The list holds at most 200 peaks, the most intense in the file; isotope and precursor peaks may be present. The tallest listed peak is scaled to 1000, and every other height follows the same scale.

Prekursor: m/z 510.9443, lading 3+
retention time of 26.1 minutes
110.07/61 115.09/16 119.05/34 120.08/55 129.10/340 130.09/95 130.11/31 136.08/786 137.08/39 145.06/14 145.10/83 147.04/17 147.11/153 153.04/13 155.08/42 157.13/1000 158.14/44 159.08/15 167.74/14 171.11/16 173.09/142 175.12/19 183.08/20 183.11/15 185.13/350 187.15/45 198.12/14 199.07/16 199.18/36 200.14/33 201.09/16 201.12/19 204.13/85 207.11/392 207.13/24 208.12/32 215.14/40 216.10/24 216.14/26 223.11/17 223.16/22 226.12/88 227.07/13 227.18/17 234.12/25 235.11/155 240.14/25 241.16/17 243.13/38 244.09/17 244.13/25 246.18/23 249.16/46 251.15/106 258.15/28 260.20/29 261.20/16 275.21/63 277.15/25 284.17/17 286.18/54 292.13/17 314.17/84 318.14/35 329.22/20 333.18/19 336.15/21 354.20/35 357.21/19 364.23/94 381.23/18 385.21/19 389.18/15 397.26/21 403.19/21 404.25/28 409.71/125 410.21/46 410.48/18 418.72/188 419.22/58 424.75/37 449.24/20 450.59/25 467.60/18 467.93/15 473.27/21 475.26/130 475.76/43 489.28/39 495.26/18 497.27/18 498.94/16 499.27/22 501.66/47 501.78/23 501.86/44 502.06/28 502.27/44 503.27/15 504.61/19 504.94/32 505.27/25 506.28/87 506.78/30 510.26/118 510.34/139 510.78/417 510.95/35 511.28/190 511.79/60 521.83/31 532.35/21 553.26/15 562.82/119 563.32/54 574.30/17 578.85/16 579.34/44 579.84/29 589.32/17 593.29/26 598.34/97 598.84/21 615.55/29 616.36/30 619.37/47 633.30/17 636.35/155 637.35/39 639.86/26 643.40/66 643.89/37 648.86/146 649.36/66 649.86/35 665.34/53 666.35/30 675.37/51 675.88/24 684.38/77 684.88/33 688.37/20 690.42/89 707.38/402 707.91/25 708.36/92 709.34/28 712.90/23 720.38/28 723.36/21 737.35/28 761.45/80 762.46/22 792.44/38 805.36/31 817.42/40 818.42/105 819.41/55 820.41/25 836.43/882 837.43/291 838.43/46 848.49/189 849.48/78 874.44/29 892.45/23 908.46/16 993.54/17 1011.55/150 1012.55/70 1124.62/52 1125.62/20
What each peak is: y1-H2O (129.10) | y1-NH3 (130.09) | y1-H2O M+1 (130.11) | Y immonium (136.08) | Y immonium M+1 (137.08) | y1 (147.11) | a2 (207.11) | a2 M+1 (208.12) | ATA-H2O internal (226.12) | b2 (235.11) | ATA internal (244.13) | y2 (275.21) | TAL internal (286.18) | b3-H2O (318.14) | b3 (336.15) | ATAL internal (357.21) | y7++ (381.23) | b4-H2O (389.18) | y3 (404.25) | y8++ (424.75) | y9-H2O++ (497.27) | b5-H2O (502.27) | b5-H2O M+1 (503.27) | p-H2O+++ (504.94) | p-NH3+++ (505.27) | y9++ (506.28) | y9++ M+1 (506.78) | y4 (532.35) | y10++ (562.82) | y10++ M+1 (563.32) | y11++ (598.34) | y11++ M+1 (598.84) | y5 (619.37) | y12-H2O++ (639.86) | y12++ (648.86) | y12++ M+1 (649.36) | y12++ M+2 (649.86) | y13-H2O++ (675.37) | y13-H2O++ M+1 (675.88) | y13++ (684.38) | y13++ M+1 (684.88) | y6 (690.42) | y7 (761.45) | y7 M+1 (762.46) | y8 (848.49) | y8 M+1 (849.48) | y9-H2O (993.54) | y9 (1011.55) | y9 M+1 (1012.55) | y10 (1124.62) | y10 M+1 (1125.62)
Peptide: YATALYSAASKEKK
Certainty: 0.99
Modifications: none; Precursor mass error: +1.4 ppm; Intensity explained: 35%; Bonds covered: 13 of 13; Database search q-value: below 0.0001; Protein: ATP synthase peripheral stalk subunit OSCP, mitochondrial (Atp5po, Q9DB20); Observed mass: 1529.811 Da; Order not fixed by the main ion series: none

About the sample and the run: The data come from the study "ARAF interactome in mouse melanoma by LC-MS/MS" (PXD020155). The biological material was derived from Mus musculus. The sample: strain: NRAS-mutated mouse melanoma cells; material: cultured melanoma cells; medium: HAM F-12 with 10% fetal bovine serum; extract: anti-ARAF immunoprecipitation, on-bead tryptic digest. The sample was digested using trypsin. The spectra come from Q Exactive HF-X, and fragmentation was by HCD.